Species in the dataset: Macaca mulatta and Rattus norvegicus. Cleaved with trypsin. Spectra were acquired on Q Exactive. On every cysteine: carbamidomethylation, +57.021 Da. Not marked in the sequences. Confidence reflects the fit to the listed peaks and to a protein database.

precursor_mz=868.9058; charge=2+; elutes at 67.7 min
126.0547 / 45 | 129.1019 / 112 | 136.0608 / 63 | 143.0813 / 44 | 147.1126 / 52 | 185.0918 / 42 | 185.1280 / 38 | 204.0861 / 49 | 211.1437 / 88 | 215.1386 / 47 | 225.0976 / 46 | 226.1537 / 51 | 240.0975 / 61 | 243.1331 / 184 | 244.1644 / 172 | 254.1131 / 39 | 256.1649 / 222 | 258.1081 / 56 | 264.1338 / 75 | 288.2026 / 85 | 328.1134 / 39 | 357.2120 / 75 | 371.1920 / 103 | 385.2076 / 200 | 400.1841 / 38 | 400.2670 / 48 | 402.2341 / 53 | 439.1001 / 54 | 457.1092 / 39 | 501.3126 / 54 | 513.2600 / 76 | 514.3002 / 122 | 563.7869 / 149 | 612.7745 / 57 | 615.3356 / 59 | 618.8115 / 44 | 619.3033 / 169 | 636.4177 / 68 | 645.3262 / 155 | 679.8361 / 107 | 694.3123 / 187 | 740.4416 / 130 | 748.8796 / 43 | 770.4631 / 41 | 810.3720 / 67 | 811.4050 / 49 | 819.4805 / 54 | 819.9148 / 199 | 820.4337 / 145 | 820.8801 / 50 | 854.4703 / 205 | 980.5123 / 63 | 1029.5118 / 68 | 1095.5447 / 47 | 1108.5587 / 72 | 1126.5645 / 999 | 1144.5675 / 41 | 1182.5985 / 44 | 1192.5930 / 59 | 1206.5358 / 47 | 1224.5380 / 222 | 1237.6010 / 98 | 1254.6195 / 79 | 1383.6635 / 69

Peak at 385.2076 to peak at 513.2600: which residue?
It works out to 128.0524, which fits glutamine (Q) (residue mass 128.0586).

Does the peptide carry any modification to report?
Yes, specifically phosphorylation on S10.

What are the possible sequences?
{"AALEQPCEGS(+79.97)LTRPK": 0.95}

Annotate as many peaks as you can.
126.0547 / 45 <?> | 129.1019 / 112 <y(1)-18> | 136.0608 / 63 <?> | 143.0813 / 44 <b(2)> | 147.1126 / 52 <y(1)> | 185.0918 / 42 <?> | 185.1280 / 38 <AL internal> | 204.0861 / 49 <?> | 211.1437 / 88 <?> | 215.1386 / 47 <LT internal> | 225.0976 / 46 <?> | 226.1537 / 51 <y(2)-18> | 240.0975 / 61 <EQ-18 internal> | 243.1331 / 184 <LE internal> | 244.1644 / 172 <y(2)> | 254.1131 / 39 <?> | 256.1649 / 222 <b(3)> | 258.1081 / 56 <EQ internal> | 264.1338 / 75 <?> | 288.2026 / 85 <?> | 328.1134 / 39 <?> | 357.2120 / 75 <a(4)> | 371.1920 / 103 <LEQ internal> | 385.2076 / 200 <b(4)> | 400.1841 / 38 <?> | 400.2670 / 48 <y(3)> | 402.2341 / 53 <?> | 439.1001 / 54 <?> | 457.1092 / 39 <?> | 501.3126 / 54 <y(4)> | 513.2600 / 76 <b(5)> | 514.3002 / 122 <?> | 563.7869 / 149 <y(10)-98^2> | 612.7745 / 57 <y(10)^2> | 615.3356 / 59 <?> | 618.8115 / 44 <?> | 619.3033 / 169 <?> | 636.4177 / 68 <?> | 645.3262 / 155 <?> | 679.8361 / 107 <?> | 694.3123 / 187 <?> | 740.4416 / 130 <y(7)-98> | 748.8796 / 43 <y(13)-98^2> | 770.4631 / 41 <?> | 810.3720 / 67 <?> | 811.4050 / 49 <?> | 819.4805 / 54 <?> | 819.9148 / 199 <precursor-98^2> | 820.4337 / 145 <?> | 820.8801 / 50 <?> | 854.4703 / 205 <?> | 980.5123 / 63 <?> | 1029.5118 / 68 <y(9)-98> | 1095.5447 / 47 <?> | 1108.5587 / 72 <?> | 1126.5645 / 999 <y(10)-98> | 1144.5675 / 41 <?> | 1182.5985 / 44 <?> | 1192.5930 / 59 <?> | 1206.5358 / 47 <y(10)-18> | 1224.5380 / 222 <y(10)> | 1237.6010 / 98 <?> | 1254.6195 / 79 <y(11)-98> | 1383.6635 / 69 <y(12)-98>